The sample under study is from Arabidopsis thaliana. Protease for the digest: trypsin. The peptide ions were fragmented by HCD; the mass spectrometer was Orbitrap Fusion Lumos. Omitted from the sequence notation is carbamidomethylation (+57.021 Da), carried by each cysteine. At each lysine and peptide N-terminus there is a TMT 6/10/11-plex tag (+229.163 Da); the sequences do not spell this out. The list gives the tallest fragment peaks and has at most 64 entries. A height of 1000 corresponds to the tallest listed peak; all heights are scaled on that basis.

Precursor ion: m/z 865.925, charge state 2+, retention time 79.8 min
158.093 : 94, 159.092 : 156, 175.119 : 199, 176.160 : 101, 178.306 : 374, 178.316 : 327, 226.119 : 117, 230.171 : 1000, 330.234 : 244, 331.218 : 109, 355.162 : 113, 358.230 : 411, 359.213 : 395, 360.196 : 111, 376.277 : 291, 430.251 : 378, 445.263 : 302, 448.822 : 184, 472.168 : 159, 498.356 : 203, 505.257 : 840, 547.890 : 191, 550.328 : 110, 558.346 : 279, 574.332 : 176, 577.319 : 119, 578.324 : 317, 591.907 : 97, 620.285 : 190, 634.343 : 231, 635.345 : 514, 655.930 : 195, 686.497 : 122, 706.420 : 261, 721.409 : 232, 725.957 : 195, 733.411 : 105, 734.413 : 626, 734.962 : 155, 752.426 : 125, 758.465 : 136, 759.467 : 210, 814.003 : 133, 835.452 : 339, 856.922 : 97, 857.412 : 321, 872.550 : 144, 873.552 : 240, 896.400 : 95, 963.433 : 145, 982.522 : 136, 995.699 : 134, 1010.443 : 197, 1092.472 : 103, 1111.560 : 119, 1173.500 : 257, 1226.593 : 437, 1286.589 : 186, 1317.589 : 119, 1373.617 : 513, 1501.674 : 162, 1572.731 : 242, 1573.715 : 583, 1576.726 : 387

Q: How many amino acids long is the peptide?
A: It contains 12 residues.

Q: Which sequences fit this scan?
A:
1) QSLYNFEDCLGR, confident

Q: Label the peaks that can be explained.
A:
158.09 y(1)-NH3
175.12 y(1)
230.17 intact tag
330.23 a(1)
358.23 b(1)
445.26 b(2)
505.26 y(4)
558.35 b(3)
620.29 y(5)
721.41 b(4)
835.45 b(5)
856.92 p-H2O++
857.41 p-NH3++
896.40 y(7)
982.52 b(6)
1010.44 y(8)
1111.56 b(7)
1173.50 y(9)
1226.59 b(8)
1286.59 y(10)
1373.62 y(11)

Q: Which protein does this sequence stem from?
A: Ubiquitin-like modifier-activating enzyme atg7 (ATG7, Q94CD5), residues 400 to 411; it is shared, with other genes numbering 2.

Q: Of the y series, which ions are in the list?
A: y1, y4, y5, y7, y8, y9, y10 and y11.

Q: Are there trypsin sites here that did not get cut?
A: Count: 0.